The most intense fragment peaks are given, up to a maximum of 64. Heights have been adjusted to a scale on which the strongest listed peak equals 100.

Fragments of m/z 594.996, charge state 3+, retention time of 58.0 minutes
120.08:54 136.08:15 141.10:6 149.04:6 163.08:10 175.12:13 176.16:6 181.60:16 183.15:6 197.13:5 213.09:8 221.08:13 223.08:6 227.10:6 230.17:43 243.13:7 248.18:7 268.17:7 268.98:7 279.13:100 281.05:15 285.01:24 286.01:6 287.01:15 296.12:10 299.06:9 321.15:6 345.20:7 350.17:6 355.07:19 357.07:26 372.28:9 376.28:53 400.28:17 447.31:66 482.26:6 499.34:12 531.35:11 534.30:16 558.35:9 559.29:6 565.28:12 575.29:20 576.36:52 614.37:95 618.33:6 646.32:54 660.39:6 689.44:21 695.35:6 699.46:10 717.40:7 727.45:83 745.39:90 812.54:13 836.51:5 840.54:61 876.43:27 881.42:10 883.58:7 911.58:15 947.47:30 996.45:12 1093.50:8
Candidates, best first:
1. [TMT6plex]-DTEAVMAFLEAK[TMT6plex], probability 99%
Modified residues: a TMT 6/10/11-plex tag on the N-terminus and a TMT 6/10/11-plex tag on K12 | Theoretical neutral mass: 1781.9639 Da | Intensity explained: 41% | Bonds covered: 10 of 11 | Order not shown by the fragments: T2-E3
Fragment assignments:
745.39 b5
447.31 y2
120.08 immonium F
646.32 b4
376.28 y1
576.36 y3
230.17 whole tag
947.47 b7
876.43 b6
689.44 y4
575.29 b3
558.35 y3-H2O
345.20 b1
717.40 a5
618.33 a4
836.51 y5

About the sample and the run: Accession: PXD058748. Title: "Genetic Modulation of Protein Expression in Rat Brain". The sample was prepared from Rattus norvegicus. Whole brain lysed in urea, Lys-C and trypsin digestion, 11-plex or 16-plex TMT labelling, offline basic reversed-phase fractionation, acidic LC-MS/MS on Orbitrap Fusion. Sample details: material: whole brain. The peptides result from digestion with trypsin. Fragmentation: HCD; instrument: Orbitrap Fusion.